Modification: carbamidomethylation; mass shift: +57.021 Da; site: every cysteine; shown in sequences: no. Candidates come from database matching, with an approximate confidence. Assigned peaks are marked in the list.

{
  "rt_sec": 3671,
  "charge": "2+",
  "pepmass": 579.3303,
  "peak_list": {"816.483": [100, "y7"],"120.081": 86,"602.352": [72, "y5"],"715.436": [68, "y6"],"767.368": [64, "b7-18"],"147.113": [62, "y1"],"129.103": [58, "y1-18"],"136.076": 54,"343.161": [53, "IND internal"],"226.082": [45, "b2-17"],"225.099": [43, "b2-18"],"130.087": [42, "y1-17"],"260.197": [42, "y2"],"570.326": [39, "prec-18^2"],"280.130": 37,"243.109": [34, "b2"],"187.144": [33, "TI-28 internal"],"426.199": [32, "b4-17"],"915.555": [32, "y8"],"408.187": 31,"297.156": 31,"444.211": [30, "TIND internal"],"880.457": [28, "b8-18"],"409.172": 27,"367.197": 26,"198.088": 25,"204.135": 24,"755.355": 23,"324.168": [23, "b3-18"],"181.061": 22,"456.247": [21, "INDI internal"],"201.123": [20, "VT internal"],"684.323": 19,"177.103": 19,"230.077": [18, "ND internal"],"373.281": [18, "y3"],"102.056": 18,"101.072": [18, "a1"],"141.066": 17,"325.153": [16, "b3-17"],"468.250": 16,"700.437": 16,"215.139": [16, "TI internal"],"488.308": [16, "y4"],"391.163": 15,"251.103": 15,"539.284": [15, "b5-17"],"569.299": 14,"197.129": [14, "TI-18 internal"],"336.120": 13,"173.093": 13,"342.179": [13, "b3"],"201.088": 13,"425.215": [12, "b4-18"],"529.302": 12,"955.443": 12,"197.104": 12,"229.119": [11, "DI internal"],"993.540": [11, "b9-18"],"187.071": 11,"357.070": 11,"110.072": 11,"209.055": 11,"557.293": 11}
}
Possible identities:
* QNVTINDIIK | confident, 99%
Molecular formula: C50H88N14O17
Theoretical neutral mass: 1156.6452 Da
Mass error: +0.7 ppm
Cleavages seen: 8 of 9
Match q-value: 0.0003
From protein: V-type ATP synthase alpha chain (atpA, Q184E7)
Location: 538-547
Precursor neutral mass: 1156.646 Da
Residues whose order the peaks leave open: Q1-N2

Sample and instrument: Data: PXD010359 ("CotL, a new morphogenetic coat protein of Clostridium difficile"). Biological source: Clostridioides difficile 630. Sample conditions: strain: 630; material: spores; extract: total spore proteins, urea 8 M. Proteins were proteolysed with trypsin. MS instrument: Q Exactive HF | fragmentation: HCD.